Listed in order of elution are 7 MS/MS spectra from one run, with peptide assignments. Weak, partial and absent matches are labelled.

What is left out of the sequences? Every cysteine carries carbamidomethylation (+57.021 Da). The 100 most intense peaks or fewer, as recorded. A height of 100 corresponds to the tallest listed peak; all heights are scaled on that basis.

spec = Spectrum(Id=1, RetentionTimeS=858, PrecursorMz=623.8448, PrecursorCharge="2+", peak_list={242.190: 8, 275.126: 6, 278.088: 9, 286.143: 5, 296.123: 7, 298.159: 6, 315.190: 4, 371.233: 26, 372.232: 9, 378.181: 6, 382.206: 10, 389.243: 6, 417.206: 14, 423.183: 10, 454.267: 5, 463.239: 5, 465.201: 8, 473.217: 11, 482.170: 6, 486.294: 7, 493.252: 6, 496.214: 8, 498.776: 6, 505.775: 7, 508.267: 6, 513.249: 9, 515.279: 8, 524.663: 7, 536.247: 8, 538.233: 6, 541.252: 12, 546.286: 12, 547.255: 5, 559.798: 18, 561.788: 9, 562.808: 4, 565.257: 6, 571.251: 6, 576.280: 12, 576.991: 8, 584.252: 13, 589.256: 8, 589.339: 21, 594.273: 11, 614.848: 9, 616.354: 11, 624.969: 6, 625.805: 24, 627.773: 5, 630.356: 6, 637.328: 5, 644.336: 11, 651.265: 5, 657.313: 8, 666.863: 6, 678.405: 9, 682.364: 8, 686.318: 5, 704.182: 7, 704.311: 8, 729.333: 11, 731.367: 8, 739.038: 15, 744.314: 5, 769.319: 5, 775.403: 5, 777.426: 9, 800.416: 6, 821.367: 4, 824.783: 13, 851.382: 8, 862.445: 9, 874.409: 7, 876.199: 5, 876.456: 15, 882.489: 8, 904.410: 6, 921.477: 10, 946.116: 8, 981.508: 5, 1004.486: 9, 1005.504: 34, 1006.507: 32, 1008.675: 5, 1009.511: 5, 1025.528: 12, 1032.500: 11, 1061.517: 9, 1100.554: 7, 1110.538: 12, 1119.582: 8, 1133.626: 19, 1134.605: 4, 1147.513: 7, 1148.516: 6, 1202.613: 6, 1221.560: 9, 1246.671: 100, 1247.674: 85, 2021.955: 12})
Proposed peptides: {"LKETWTANVGK": "near certain"}
Fragment assignments: y9+ (1005.504), y9+ 13C (1006.507), b3+ (371.233), y6+ (589.339), y8+ (876.456), b9-H2O+ (1025.528), prec-H2O++ (614.848), b2+ (242.190), b10+ (1100.554), y7+ (775.403), b4-H2O+ (454.267)

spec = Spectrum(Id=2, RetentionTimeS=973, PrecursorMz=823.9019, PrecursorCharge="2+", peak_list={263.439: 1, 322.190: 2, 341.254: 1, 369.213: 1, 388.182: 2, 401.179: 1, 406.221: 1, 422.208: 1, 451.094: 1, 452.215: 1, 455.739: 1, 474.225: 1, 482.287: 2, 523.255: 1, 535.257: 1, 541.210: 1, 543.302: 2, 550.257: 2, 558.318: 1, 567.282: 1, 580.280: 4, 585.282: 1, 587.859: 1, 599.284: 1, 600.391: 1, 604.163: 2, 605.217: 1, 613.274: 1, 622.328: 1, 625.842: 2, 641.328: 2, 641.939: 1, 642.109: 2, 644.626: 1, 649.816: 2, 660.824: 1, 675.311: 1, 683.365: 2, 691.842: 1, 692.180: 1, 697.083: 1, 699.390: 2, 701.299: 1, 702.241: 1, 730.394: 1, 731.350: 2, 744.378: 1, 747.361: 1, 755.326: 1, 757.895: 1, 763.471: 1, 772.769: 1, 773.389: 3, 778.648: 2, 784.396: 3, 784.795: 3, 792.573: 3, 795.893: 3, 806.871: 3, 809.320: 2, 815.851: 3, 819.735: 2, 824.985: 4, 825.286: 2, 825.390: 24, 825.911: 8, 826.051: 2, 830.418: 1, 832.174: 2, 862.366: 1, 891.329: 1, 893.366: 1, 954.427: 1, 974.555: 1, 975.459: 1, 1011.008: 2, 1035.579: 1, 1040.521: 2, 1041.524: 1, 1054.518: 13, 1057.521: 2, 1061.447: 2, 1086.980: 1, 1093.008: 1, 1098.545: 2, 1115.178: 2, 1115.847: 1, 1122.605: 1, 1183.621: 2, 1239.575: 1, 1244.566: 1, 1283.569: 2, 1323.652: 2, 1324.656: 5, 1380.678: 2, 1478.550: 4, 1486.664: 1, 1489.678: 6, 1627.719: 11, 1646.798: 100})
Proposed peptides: {"GPP[Oxidation]GPQGPP[Oxidation]GPP[Oxidation]GPSFR": "long shot"}
Fragment assignments: prec+ (1646.798), y7+ (773.389), y2+ (322.190), b6+ (550.257), y10+ (1040.521), b5+ (422.208), y8+ (830.418), y10+ 13C (1041.524), b11-NH3+ (954.427)

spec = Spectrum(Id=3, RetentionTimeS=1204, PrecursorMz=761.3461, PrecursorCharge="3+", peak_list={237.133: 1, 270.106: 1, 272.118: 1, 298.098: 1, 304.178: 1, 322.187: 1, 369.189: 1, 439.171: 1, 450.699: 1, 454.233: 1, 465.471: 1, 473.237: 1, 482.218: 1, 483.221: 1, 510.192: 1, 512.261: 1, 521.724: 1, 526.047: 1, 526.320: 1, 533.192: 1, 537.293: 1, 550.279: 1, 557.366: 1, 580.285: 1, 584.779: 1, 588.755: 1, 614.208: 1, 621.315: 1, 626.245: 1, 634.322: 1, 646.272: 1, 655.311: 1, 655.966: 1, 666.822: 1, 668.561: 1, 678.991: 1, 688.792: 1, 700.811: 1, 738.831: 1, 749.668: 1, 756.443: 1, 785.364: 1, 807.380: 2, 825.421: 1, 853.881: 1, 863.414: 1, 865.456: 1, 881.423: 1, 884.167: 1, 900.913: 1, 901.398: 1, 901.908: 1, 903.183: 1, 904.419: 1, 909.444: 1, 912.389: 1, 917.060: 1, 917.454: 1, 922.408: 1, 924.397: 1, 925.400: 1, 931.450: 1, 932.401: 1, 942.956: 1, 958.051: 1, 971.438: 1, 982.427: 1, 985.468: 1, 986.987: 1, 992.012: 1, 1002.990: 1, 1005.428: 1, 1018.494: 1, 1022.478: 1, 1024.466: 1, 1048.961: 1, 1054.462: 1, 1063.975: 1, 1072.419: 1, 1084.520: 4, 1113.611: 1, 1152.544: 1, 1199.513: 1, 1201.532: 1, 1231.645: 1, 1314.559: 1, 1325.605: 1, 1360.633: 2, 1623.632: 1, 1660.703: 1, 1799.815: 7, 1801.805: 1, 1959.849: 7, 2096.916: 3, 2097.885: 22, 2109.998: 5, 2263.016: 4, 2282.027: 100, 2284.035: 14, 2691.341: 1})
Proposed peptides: {"AIHCPRPHDFEN[Deamidated]GEYWPR": "toss-up"}
Fragment assignments: prec+ (2282.027), y16+ (2097.885), b9+ (1084.520), y6+ (807.380), b11+ (1360.633), b3+ (322.187), y4+ (621.315), b4+ (482.218), y14++ (900.913), y7+ (922.408), b17++ (1054.462), b4+ 13C (483.221), b3-H2O+ (304.178)

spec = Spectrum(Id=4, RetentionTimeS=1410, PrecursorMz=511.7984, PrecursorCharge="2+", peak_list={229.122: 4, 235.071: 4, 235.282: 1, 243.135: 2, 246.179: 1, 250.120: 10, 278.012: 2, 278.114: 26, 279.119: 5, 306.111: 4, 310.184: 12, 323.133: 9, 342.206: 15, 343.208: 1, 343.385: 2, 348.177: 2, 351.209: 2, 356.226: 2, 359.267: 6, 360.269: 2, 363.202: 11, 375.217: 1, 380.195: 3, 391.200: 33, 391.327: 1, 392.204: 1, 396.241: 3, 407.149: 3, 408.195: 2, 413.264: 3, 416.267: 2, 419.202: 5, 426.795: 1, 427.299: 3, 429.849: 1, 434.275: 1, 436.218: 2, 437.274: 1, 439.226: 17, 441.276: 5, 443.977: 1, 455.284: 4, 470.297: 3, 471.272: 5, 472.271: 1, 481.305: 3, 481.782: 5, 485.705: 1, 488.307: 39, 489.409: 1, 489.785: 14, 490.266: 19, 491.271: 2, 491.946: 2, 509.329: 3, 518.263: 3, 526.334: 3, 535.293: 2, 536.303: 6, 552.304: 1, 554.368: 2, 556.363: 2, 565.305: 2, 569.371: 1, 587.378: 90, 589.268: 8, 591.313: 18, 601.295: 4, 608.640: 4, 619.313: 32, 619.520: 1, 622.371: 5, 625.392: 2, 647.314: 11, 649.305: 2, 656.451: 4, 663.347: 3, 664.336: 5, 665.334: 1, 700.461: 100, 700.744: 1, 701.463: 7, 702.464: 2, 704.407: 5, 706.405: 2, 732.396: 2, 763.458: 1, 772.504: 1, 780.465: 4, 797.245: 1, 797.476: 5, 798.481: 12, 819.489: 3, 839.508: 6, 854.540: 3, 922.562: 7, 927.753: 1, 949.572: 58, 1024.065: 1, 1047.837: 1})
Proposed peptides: no confident match

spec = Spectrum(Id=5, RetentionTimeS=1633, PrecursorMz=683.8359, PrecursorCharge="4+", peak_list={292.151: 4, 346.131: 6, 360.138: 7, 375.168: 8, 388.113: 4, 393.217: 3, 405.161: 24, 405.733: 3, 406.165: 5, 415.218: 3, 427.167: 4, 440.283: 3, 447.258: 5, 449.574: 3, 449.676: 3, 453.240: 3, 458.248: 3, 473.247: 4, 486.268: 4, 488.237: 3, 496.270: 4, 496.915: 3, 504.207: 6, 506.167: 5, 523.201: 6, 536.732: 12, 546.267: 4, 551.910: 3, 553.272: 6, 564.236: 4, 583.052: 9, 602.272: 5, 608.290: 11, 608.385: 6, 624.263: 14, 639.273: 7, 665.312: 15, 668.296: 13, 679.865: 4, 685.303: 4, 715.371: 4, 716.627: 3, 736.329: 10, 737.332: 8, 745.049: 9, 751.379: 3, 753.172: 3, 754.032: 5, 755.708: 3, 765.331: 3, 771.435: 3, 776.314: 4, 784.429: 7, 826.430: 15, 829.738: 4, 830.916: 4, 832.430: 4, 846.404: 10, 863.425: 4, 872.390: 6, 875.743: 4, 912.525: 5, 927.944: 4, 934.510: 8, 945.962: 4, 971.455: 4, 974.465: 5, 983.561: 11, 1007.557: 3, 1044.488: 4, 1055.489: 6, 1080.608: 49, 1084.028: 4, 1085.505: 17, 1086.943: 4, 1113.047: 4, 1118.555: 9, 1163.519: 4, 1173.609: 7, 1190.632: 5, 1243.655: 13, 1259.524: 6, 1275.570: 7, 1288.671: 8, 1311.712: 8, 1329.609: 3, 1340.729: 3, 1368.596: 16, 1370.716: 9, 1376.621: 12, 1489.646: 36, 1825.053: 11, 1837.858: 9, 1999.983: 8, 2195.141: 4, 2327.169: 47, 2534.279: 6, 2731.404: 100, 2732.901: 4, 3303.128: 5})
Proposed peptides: {"CPFPSRPDN[Deamidated]GFVNYPAKPTLYYK": "very likely", "CPFPSRPDNGFVN[Deamidated]YPAKPTLYYK": "long shot"}
Fragment assignments (first sequence): y9+ (1080.608), b13+ (1489.646), b3+ (405.161), y10+ (1243.655), b9++ (536.732), y8+ (983.561), b13-H2O++ (736.329), int NYP (375.168), y6+ (784.429), int PSRPD (553.272), b11-NH3+ (1259.524), b3+ 13C (406.165), y7+ (912.525), b20+++ (754.032), y16++ (945.962), y12+++ (486.268), y18+++ (715.371), y3+ (473.247), y11+++ (453.240)

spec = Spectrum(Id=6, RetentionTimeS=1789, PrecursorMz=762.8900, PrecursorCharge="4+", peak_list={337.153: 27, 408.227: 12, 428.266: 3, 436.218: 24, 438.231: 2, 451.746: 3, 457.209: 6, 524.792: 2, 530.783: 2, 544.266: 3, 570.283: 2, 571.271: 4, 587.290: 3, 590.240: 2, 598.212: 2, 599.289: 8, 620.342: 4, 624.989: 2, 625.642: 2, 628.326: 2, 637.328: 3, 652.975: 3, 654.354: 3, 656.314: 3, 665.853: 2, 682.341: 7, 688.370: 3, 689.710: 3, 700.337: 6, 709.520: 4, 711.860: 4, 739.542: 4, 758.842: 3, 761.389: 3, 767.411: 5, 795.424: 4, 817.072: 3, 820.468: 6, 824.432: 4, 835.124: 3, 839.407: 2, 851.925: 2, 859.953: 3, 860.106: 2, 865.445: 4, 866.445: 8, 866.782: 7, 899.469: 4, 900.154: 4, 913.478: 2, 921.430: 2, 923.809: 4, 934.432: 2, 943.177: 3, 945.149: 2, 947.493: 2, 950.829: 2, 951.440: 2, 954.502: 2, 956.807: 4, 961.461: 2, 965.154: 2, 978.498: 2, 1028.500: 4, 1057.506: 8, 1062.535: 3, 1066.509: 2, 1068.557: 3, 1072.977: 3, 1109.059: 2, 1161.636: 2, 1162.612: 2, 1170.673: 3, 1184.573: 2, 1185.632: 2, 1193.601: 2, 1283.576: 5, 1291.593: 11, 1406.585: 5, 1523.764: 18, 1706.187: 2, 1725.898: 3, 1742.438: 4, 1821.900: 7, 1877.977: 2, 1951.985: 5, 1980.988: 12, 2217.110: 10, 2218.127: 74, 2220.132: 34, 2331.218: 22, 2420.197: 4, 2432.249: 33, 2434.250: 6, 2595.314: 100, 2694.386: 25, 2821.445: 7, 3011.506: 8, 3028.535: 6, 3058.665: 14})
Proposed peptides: {"EPQVYTLPPSREEMTKN[Deamidated]QVSLTCLVK": "toss-up", "EPQVYTLPPSREEMTKNQ[Deamidated]VSLTCLVK": "long shot"}
Fragment assignments (first sequence): y22+ (2595.314), y19+ (2218.127), y21+ (2432.249), b3-H2O+ (337.153), y23+ (2694.386), b4-H2O+ (436.218), y20+ (2331.218), b5-H2O+ (599.289), y7+ (820.468), b6-H2O+ (700.337), y5+ (620.342), y10+ (1162.612)

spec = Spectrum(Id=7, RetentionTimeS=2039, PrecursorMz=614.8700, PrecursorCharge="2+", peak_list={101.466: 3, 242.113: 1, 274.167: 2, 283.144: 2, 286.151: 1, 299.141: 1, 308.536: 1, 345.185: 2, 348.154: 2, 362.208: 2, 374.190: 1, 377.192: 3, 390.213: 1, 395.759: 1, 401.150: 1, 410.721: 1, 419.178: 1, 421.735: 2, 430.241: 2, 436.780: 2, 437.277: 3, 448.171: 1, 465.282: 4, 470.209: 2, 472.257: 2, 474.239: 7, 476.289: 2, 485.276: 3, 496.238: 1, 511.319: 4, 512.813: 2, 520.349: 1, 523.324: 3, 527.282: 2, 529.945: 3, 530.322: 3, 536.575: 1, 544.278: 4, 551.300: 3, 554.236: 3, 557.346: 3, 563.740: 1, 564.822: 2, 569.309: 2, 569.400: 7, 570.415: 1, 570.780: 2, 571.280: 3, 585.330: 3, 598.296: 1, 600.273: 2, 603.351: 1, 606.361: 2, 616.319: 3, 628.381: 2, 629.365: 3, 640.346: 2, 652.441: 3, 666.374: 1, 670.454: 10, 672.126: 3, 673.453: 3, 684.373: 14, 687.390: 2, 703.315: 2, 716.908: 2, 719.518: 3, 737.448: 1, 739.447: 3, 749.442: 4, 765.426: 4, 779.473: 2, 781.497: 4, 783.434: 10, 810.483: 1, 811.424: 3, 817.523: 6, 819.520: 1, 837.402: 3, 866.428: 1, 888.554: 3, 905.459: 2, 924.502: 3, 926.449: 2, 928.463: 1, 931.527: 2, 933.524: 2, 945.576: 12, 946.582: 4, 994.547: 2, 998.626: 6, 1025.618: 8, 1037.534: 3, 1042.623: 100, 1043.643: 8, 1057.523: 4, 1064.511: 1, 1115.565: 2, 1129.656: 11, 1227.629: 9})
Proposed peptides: {"VSPGAFTPLVKL": "near certain"}
Fragment assignments: y10+ (1042.623), y9+ (945.576), y11+ (1129.656), y6+ (670.454), y10-NH3+ (1025.618), y5+ (569.400), y7+ (817.523), y9+ 13C (946.582), y8+ (888.554), y6-H2O+ (652.441), y10-H2O++ (512.813), prec-NH3++ (606.361), int SPG (242.113)

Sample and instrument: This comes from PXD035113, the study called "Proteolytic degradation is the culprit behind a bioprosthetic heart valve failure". Organism(s): Homo sapiens. Leaflet tissue homogenised in T-PER with protease inhibitors, acetone precipitation, urea, DTT/iodoacetamide, trypsin digestion, C18 ZipTip desalting; nanoUHPLC C18 (Bruker Fifteen column), timsTOF Pro DDA-PASEF, positive mode. The proteins were cleaved with trypsin.